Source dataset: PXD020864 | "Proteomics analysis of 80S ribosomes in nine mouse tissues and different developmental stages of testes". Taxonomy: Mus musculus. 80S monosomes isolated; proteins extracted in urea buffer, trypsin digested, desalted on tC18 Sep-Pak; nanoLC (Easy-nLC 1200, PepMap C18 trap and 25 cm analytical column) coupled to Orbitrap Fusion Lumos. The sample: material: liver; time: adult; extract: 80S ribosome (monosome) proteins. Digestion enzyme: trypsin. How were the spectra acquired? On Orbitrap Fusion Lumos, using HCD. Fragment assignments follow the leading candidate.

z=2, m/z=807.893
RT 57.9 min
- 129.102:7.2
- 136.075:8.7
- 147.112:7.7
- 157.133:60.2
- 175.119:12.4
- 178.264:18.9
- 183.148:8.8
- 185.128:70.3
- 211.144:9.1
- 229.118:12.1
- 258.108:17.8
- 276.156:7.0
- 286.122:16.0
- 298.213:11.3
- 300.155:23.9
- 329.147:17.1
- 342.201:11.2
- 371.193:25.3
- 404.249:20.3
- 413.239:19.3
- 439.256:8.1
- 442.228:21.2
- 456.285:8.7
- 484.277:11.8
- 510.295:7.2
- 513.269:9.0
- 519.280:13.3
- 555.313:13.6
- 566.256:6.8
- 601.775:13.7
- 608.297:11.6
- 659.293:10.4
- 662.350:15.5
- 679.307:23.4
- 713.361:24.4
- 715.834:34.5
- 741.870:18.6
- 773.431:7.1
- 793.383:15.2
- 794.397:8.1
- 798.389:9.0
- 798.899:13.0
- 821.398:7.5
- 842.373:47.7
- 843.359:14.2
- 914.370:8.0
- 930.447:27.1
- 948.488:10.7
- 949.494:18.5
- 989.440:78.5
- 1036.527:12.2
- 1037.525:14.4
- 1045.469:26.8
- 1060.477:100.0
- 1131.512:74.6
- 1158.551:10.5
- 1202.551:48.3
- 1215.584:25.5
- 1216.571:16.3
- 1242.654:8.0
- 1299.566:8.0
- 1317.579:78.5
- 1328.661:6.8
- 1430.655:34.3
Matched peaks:
  147.112 y(1) +K
  276.156 y(2) +E
  404.249 y(3) +K
  519.280 y(4) +D
  679.307 y(5) +C[Carbamidomethyl]
  842.373 y(6) +Y
  989.440 y(7) +F
  1060.477 y(8) +A
  1131.512 y(9) +A
  566.256 y(9)^2
  1202.551 y(10) +A
  601.775 y(10)^2
  1317.579 y(11) +D
  659.293 y(11)^2
  1430.655 y(12) +L
  715.834 y(12)^2
  185.128 b(2) +AL
  298.213 b(3) +L
  413.239 b(4) +D
  484.277 b(5) +A
  555.313 b(6) +A
  129.102 y(1)-18
  1299.566 y(11)-18
  157.133 a(2)
  456.285 a(5)
  229.118 int. LD
  258.108 int. DAA
  300.155 int. LDA
  329.147 int. DAAA
  342.201 int. LLD
  371.193 int. LDAA
  136.075 immonium Y
Proposed sequence: ALLDAAAFYC[Carbamidomethyl]DKEK
Confidence: 99%
PTMs: carbamidomethylation on C10; Bond coverage: 12 of 13; Protein: Formimidoyltransferase-cyclodeaminase (Ftcd, Q91XD4); Organism: Mus musculus